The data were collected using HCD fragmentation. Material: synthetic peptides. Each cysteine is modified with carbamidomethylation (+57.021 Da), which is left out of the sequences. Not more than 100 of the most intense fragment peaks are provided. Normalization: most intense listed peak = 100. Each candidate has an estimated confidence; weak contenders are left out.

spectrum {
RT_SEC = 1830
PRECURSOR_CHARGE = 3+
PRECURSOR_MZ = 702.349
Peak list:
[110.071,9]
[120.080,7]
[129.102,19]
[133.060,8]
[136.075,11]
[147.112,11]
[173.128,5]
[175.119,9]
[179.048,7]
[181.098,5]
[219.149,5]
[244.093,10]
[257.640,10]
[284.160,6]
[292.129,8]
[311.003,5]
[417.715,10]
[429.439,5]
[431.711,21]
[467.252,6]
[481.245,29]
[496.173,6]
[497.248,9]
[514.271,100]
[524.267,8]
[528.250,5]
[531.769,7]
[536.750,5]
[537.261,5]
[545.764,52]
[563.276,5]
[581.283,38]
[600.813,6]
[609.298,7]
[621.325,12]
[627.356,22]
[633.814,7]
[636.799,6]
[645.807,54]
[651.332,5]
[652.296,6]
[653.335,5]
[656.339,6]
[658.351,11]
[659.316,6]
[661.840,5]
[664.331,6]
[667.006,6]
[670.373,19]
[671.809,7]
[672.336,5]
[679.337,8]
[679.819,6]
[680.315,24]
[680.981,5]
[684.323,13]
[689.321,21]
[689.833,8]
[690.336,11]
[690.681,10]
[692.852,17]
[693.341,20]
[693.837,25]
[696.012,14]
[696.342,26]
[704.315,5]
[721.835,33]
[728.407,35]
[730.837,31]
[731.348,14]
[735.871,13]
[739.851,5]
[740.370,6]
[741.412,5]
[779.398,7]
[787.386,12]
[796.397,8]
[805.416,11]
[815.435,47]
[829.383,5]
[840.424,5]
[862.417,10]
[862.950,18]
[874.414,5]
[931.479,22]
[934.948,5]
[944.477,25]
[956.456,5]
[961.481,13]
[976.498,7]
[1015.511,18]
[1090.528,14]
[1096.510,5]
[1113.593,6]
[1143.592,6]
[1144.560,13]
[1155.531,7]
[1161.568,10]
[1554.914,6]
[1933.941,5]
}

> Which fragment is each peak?
m/z 514.271: y4
m/z 645.807: b11++
m/z 545.764: b9++
m/z 815.435: y7
m/z 581.283: b10++
m/z 728.407: y6
m/z 730.837: b13-H2O++
m/z 481.245: b8++
m/z 696.342: precursor-H2O+++
m/z 944.477: y8
m/z 680.315: b12-H2O++
m/z 627.356: y5
m/z 931.479: y16++
m/z 689.321: b12++
m/z 431.711: b7++
m/z 1015.511: y9
m/z 862.950: y15++
m/z 1090.528: b9
m/z 961.481: b8
m/z 1144.560: y10
m/z 621.325: y16+++
m/z 787.386: b14-H2O++
m/z 257.640: y4++
m/z 1161.568: b10
m/z 862.417: b7
m/z 244.093: b2
m/z 110.071: imm. H
m/z 497.248: y4-NH3
m/z 175.119: y1
m/z 796.397: b14++
m/z 636.799: b11-H2O++
m/z 496.173: b4
m/z 537.261: b9-NH3++
m/z 739.851: b13++

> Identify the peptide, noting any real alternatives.
DQHDRPLVEAESTLPQNR
Certainty: near certain, 99%
Runners-up: none close